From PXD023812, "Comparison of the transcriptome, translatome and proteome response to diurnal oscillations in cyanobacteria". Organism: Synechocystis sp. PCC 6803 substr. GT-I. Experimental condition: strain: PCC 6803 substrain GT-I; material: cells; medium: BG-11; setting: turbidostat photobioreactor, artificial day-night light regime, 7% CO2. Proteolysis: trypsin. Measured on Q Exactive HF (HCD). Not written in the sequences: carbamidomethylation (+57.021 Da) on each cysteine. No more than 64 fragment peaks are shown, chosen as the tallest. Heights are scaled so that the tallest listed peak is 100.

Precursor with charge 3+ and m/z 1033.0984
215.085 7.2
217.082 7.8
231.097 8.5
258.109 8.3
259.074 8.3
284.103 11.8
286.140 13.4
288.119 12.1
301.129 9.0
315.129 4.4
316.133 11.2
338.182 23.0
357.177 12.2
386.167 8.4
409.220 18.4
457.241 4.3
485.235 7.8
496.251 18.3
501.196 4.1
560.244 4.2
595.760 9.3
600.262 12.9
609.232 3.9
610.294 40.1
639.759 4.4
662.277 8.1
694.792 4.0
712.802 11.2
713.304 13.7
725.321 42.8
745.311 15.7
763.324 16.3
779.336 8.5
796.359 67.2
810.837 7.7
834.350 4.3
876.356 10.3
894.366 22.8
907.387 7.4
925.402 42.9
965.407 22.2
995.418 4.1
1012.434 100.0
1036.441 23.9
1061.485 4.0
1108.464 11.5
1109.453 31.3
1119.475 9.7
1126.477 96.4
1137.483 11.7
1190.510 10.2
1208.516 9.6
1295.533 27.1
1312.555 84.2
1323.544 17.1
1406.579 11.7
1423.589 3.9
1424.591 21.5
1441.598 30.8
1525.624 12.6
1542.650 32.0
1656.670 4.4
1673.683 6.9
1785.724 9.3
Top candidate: VGEAGADYMAATADTMTEWNSEADNSAYR (99%)
Modifications: none | Precursor error: +0.7 ppm | Explained intensity: 88% | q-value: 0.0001 | Protein match: Ssl2245 protein (ssl2245, P73489) | Residues: 58-86 | Measured neutral mass: 3096.273 Da
Peak identities:
338.182	y(2)+
409.220	y(3)+
496.251	y(4)+
610.294	y(5)+
725.321	y(6)+
796.359	y(7)+
925.402	y(8)+
1012.434	y(9)+
1126.477	y(10)+
1312.555	y(11)+
1441.598	y(12)+
1542.650	y(13)+
1673.683	y(14)+
1406.579	y(26)++
286.140	b(3)+
357.177	b(4)+
485.235	b(6)+
600.262	b(7)+
763.324	b(8)+
894.366	b(9)+
965.407	b(10)+
1036.441	b(11)+
1137.483	b(12)+
1208.516	b(13)+
1323.544	b(14)+
1424.591	b(15)+
1785.724	b(18)+
779.336	y(7)-NH3+
907.387	y(8)-H2O+
1108.464	y(10)-H2O+
1109.453	y(10)-NH3+
1295.533	y(11)-NH3+
1423.589	y(12)-H2O+
1525.624	y(13)-NH3+
745.311	b(8)-H2O+
876.356	b(9)-H2O+
1119.475	b(12)-H2O+
1190.510	b(13)-H2O+
457.241	a(6)+
217.082	DT internal
231.097	TE internal
258.109	GEA internal
288.119	TAD internal
301.129	WN internal
315.129	GEAG internal